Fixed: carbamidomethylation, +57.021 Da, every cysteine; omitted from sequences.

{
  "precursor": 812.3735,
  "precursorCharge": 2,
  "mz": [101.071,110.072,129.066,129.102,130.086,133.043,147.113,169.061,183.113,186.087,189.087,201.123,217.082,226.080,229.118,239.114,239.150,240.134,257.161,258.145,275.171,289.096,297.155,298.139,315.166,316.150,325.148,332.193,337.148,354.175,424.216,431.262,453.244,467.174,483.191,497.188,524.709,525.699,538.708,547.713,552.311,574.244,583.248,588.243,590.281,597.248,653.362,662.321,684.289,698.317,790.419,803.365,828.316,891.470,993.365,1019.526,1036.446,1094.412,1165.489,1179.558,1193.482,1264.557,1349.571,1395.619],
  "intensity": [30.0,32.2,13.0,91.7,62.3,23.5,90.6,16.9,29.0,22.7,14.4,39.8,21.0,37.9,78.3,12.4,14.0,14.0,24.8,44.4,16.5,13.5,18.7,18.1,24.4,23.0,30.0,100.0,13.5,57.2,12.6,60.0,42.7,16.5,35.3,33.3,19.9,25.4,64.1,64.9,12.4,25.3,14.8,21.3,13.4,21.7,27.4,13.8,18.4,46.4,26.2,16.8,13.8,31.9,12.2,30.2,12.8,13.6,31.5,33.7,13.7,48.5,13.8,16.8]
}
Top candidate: no confident match
Observed mass: 1622.732 Da

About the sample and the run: In terms of species, the sample is from Rattus norvegicus. The sample: method: nanoLC-MS/MS, data-dependent acquisition, label-free. enzyme=trypsin.